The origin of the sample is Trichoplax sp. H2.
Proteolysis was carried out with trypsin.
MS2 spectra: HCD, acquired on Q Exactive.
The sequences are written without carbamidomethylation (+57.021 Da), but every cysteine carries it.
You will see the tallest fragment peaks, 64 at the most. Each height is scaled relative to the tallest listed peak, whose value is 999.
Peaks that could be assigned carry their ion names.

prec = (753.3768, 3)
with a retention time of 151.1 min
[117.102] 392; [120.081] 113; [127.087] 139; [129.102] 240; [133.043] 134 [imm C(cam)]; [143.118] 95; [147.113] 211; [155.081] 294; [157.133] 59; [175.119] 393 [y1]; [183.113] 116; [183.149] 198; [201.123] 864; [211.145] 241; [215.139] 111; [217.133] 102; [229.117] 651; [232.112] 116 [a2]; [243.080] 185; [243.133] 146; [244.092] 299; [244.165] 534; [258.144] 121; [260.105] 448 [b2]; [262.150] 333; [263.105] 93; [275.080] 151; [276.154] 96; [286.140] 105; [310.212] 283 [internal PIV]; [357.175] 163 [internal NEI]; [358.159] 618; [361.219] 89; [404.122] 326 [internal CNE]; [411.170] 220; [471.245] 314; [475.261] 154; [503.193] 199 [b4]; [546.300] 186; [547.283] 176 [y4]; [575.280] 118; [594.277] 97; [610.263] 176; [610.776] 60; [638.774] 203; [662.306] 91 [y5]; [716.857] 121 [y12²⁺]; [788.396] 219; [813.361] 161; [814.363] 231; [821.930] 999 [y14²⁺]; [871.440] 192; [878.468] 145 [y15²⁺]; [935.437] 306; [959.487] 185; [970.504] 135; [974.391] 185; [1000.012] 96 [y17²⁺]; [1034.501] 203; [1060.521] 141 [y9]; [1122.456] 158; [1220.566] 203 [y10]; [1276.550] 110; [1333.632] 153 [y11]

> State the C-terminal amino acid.
R = arginine.

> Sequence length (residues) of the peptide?
A total of 19 residues.

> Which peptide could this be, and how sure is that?
VCNEIPIVLCGNKVDEKDR (confident)
Another precursor seems to contribute: DIELVM(ox)NQANVSR/2 at m/z 752.87, with 229.117 b2, 262.150 y2, 358.159 b3, 361.219 y3, 471.245 b4, 475.261 y4, 546.300 y5, 788.396 y7, 935.437 y8, 1034.501 y9